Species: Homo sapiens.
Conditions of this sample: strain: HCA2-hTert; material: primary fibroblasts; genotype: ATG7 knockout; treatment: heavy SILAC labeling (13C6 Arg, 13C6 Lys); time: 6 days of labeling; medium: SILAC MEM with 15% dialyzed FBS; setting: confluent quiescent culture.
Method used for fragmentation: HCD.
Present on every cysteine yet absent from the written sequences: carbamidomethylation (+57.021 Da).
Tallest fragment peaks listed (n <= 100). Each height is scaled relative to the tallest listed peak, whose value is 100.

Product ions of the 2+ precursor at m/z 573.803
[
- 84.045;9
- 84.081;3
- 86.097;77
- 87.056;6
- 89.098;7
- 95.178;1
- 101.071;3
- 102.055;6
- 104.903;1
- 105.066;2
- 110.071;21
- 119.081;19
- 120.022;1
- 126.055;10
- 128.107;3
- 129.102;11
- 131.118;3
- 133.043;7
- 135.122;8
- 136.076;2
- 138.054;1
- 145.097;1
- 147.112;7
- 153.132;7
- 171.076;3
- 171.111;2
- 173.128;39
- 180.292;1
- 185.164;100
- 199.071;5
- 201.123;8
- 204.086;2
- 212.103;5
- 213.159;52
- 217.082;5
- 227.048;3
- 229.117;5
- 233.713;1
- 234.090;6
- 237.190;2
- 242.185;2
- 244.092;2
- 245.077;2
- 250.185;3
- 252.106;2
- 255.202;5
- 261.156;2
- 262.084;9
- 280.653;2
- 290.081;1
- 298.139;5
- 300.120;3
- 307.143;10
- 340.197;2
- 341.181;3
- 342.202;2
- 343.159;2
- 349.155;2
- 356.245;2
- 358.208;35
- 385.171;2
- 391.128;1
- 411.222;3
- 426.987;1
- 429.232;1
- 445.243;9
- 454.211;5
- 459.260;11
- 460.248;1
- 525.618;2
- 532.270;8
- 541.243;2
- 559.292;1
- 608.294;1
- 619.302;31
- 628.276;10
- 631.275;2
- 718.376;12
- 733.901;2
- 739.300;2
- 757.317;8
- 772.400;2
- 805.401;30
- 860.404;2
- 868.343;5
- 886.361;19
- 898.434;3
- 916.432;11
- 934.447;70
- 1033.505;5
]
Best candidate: LVESVSSSPNK
P(correct): 99%
Elemental formula: C48H83N13O19; Monoisotopic mass: 1145.5928 Da; Bonds covered: 10 of 10
Fragment ions: 147.112 y1+; 261.156 y2+; 358.208 y3+; 445.243 y4+; 532.270 y5+; 619.302 y6+; 718.376 y7+; 805.401 y8+; 934.447 y9+; 1033.505 y10+; 213.159 b2+; 342.202 b3+; 429.232 b4+; 129.102 y1-H2O+; 340.197 y3-H2O+; 341.181 y3-NH3+; 916.432 y9-H2O+; 411.222 b4-H2O+; 185.164 a2+; 199.071 int ES-H2O; 201.123 int VE-CO; 212.103 int PN; 217.082 int ES; 229.117 int VE; 84.045 imm E-H2O; 84.081 imm K-NH3; 86.097 imm L/I; 87.056 imm N; 102.055 imm E